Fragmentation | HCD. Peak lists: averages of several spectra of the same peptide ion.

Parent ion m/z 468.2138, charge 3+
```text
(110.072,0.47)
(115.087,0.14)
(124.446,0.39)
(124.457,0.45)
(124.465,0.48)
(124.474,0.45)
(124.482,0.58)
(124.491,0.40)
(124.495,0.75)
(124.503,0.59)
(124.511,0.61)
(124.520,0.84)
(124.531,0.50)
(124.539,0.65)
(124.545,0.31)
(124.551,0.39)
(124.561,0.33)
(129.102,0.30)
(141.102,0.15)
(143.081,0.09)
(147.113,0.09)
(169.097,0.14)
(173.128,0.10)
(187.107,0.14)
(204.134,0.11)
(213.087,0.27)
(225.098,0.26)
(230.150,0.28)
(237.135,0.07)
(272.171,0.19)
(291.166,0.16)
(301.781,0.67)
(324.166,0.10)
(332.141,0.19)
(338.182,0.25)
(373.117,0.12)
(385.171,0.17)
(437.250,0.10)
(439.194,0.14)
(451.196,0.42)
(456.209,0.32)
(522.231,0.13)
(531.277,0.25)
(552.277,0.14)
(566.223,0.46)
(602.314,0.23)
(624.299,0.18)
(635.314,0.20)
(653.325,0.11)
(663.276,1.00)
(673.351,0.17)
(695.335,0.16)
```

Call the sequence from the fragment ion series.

Taking the precursor at m/z 468.2138 with its charge of 3+, we get a neutral mass of 1401.620 Da.

y ladder from the C-terminus, baseline water + proton = 19.018:
y1 147.113: +128.095 = K
y2 204.134: +57.021 = G
y3 291.166: +87.032 = S
y 451.196: +160.030 = possibly C + G (order not shown)
y 566.223: +115.027 = D
y 663.276: +97.053 = P
Mass difference, last y ion to MH+: 739.35 = a gap, left open

In the b series, reading runs from the N-terminus and begins at a proton (1.007):
b 338.182: +337.175 = a gap, left open
b 437.250: +99.068 = V
b 552.277: +115.027 = D
b 653.325: +101.048 = T

The complement of y 663.276 lies 87.03 from b 653.325: S

Combined: [337.175]VDTSPD[160.030]SGK. These steps give only the mass of each gap.

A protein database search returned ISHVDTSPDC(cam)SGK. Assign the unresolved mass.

337.175: ISH, 337.175 by calculation
160.030: C(cam), 160.031 by calculation
Total: 1401.619 Da calculated, 1401.620 Da from the precursor.

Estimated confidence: very strong
Ions assigned: 110.072 = immonium H; 129.102 = y1-H2O; 147.113 = y1; 173.128 = a2; 187.107 = y2-NH3; 204.134 = y2; 291.166 = y3; 324.166 = int(SHV); 332.141 = y6²⁺; 338.182 = b3; 373.117 = int(PDC(cam)); 437.250 = b4; 439.194 = int(SHVD); 451.196 = y4; 552.277 = b5; 566.223 = y5; 635.314 = b6-H2O; 653.325 = b6; 663.276 = y6